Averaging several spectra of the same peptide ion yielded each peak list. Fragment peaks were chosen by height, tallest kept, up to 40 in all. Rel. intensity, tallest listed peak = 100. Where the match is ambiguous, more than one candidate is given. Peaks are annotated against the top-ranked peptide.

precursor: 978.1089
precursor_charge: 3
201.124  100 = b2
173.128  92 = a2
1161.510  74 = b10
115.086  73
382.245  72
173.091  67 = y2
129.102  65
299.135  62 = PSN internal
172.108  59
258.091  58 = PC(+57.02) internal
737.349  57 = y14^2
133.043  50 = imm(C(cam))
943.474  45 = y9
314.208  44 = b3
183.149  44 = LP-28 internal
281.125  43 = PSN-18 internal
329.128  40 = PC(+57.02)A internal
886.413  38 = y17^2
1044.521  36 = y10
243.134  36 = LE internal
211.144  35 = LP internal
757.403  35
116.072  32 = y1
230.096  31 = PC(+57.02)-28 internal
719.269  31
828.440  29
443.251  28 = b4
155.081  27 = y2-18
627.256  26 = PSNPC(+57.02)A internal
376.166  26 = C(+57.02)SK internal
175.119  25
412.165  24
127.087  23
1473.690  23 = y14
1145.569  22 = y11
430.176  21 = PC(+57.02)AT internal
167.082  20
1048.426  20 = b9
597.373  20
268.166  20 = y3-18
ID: SLLESEDC(+57.02)NLPSNPC(+57.02)ATTNAC(+57.02)SKPIGP
Certainty: 0.90
PTMs: carbamidomethylation on C8, carbamidomethylation on C15 and carbamidomethylation on C21
Calculated mass: 2931.3049 Da
Matched intensity: 72%
Bond coverage: 11 of 26
Protein match: Keratin, type I cuticular Ha1 (KRT31, Q15323)
Location: 358-384
Residues the ladder does not order: S1-L2, S5-N9, P11-N13, P14-A16, N19-I25

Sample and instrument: The sample derives from Homo sapiens. Ions fragmented via HCD.